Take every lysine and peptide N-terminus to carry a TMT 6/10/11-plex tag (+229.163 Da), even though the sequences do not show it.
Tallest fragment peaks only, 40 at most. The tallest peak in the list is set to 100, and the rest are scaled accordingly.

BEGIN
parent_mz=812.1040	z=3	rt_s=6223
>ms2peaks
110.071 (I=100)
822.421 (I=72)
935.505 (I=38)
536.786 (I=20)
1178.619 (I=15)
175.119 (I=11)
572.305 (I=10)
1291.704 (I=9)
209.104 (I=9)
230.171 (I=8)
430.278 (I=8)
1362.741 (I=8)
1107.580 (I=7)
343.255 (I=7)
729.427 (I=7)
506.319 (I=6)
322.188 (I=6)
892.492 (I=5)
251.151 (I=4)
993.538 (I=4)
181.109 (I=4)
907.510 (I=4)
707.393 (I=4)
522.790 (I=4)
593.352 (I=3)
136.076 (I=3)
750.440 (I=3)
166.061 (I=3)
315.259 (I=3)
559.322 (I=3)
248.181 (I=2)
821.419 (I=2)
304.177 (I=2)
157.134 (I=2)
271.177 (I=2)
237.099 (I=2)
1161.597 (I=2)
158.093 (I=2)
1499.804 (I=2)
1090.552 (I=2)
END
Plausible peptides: {"LYSNDIHAIANTYGIEAALR": "99%"}
Formula: C106[13C]4H173N28[15N]O33
Mass error: +1.9 ppm
Source protein: DNA-directed RNA polymerase I subunit RPA1 (POLR1A, O95602)
Precursor neutral mass: 2433.290 Da
Residues whose order the peaks leave open: G14-I15, A17-L19
Fragment matches:
m/z 175.119: y1
m/z 430.278: y4
m/z 559.322: y5
m/z 729.427: y7
m/z 892.492: y8
m/z 993.538: y9
m/z 1107.580: y10
m/z 1178.619: y11
m/z 1291.704: y12
m/z 1362.741: y13
m/z 1499.804: y14
m/z 343.255: b1
m/z 506.319: b2
m/z 593.352: b3
m/z 707.393: b4
m/z 822.421: b5
m/z 935.505: b6
m/z 536.786: b7²⁺
m/z 572.305: b8²⁺
m/z 158.093: y1-NH3
m/z 271.177: y2-NH3
m/z 1090.552: y10-NH3
m/z 1161.597: y11-NH3
m/z 315.259: a1
m/z 907.510: a6
m/z 181.109: int. HA-CO
m/z 209.104: int. HA
m/z 251.151: int. IH
m/z 322.188: int. IHA
m/z 110.071: immonium H
m/z 136.076: immonium Y
m/z 230.171: intact tag

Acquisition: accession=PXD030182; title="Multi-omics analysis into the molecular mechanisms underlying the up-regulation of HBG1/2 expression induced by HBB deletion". This sample is of Homo sapiens origin. Sample details: strain: HUDEP2; material: cells; mixed conditions: wild type and HBB knockout. Enzymatic digestion was performed using trypsin. The peptide ions were fragmented by HCD; the mass spectrometer was LTQ Orbitrap.